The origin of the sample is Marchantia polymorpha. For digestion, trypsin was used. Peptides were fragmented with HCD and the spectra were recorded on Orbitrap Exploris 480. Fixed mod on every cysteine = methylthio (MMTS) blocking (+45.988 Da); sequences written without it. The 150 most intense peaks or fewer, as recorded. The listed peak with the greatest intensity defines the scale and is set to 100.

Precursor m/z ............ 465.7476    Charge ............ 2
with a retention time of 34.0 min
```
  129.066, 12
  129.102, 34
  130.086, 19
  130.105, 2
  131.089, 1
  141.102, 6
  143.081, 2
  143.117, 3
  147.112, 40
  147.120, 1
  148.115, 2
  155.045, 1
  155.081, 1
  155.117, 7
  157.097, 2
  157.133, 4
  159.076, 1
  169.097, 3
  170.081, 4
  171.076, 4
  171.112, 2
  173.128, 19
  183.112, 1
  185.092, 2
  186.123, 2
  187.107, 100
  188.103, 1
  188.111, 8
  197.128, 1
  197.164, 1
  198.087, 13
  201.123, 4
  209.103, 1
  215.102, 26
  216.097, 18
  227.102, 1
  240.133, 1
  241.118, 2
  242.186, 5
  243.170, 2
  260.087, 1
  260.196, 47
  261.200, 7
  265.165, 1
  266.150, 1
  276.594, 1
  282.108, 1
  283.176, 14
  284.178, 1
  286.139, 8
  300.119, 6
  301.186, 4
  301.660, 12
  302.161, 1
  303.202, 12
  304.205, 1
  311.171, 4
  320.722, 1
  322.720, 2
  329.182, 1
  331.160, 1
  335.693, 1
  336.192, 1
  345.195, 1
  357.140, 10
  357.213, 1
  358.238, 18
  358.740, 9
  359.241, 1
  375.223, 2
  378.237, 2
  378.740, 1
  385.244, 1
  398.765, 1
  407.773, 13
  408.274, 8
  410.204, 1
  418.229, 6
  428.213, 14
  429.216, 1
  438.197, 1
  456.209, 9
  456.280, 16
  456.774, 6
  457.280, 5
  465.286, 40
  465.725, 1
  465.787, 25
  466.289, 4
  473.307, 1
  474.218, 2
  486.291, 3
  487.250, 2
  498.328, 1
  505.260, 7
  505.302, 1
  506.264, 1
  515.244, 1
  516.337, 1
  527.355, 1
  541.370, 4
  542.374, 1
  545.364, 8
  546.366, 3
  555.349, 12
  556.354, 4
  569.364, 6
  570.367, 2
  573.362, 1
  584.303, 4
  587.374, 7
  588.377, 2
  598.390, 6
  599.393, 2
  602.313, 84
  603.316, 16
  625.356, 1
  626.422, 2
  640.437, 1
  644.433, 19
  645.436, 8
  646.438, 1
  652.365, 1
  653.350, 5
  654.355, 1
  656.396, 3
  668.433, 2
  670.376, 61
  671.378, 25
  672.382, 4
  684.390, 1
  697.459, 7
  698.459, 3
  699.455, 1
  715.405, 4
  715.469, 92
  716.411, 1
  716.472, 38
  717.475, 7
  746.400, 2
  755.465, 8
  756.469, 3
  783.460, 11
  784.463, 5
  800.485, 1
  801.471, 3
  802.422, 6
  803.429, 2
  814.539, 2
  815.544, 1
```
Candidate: GASIPSDGVK
Probability correct: 99%
Calculated mass: 929.4818 Da; Precursor mass error: -1.2 ppm; Intensity explained: 28%; Cleavages seen: 7 of 9; Protein: Endoglucanase (AXG93_4751s1130, A0A176VE45); Location: 596-605; Protein's organism: Marchantia polymorpha; Neutral mass: 929.481 Da; Stretches of unproven order: G1-A2, G8-V9
Explained peaks: y1 at 147.112; y3 at 303.202; y4 at 418.229; y5 at 505.260; y6 at 602.313; y6^2 at 301.660; y8 at 802.422; b2 at 129.066; b3 at 216.097; b4 at 329.182; y1-H2O at 129.102; y1-NH3 at 130.086; y5-H2O at 487.250; y6-H2O at 584.303; b3-H2O at 198.087; b4-H2O at 311.171; a3 at 188.103; a4 at 301.186; internal-SDG at 260.087; internal-PSD-H2O at 282.108; internal-PSD at 300.119; internal-PSDG at 357.140; internal-PSDGV at 456.209; y1-H2O 13C at 130.105; y1-NH3 13C at 131.089; y1 13C at 148.115; y6^2 13C at 302.161; y3 13C at 304.205; y5 13C at 506.264; y6 13C at 603.316; y8 13C at 803.429